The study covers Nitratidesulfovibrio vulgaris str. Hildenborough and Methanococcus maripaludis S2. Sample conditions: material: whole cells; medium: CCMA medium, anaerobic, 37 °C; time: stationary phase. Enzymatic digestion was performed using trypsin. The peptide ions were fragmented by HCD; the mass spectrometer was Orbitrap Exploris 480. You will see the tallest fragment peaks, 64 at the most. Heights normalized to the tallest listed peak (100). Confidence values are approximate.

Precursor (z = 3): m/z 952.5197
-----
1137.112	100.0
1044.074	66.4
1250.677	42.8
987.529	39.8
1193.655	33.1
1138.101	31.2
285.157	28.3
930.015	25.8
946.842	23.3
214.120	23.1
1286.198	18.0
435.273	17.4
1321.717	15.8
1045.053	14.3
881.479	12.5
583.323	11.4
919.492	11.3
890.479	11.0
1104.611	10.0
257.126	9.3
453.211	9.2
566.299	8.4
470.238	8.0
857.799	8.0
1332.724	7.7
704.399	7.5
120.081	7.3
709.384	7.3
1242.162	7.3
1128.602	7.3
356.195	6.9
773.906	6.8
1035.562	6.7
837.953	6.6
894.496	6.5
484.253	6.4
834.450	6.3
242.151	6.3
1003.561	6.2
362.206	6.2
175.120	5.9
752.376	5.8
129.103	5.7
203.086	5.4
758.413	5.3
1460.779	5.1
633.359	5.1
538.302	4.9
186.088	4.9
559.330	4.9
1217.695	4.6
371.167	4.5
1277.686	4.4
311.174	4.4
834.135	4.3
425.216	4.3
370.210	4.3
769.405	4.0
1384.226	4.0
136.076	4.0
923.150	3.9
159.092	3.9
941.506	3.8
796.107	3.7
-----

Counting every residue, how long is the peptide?
25 residues in total.

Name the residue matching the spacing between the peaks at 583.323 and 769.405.
The observed gap, 186.082, agrees with the residue mass of tryptophan (W), 186.079.

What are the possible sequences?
{"VNAANLWLDALKEQGDRLINADLFR": "99%"}

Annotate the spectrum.
120.081 [Imm-F]; 159.092 [Imm-W]; 175.120 [y(1)]; 186.088 [NA internal]; 214.120 [b(2)]; 257.126 [NAA internal]; 285.157 [b(3)]; 311.174 [y(5)(2+)]; 356.195 [b(4)]; 370.210 [AANL internal]; 371.167 [NAAN internal]; 435.273 [y(3)]; 453.211 [b(5)-NH3]; 470.238 [b(5)]; 559.330 [y(9)(2+)]; 566.299 [b(6)-NH3]; 583.323 [b(6)]; 709.384 [y(12)(2+)]; 752.376 [b(7)-NH3]; 769.405 [b(7)]; 773.906 [y(13)(2+)]; 837.953 [y(14)(2+)]; 857.799 [y(22)(3+)]; 881.479 [y(23)(3+)]; 894.496 [y(15)(2+)]; 919.492 [y(24)(3+)]; 930.015 [y(16)(2+)]; 946.842 [p-NH3(3+)]; 987.529 [y(17)(2+)]; 1035.562 [y(18)-NH3(2+)]; 1044.074 [y(18)(2+)]; 1128.602 [y(19)-NH3(2+)]; 1137.112 [y(19)(2+)]; 1193.655 [y(20)(2+)]; 1242.162 [y(21)-NH3(2+)]; 1250.677 [y(21)(2+)]; 1277.686 [y(22)-NH3(2+)]; 1286.198 [y(22)(2+)]; 1321.717 [y(23)(2+)]
Further peaks fit a co-eluting peptide: AMLQQDLTLWASAIASGK/2 at m/z 952.50, with 203.086 [b(2)]; 362.206 [y(4)]; 633.359 [y(7)]; 704.399 [y(8)]; 890.479 [y(9)]; 1003.561 [y(10)]; 1104.611 [y(11)]; 1217.695 [y(12)]; 1332.724 [y(13)]; 1460.779 [y(14)]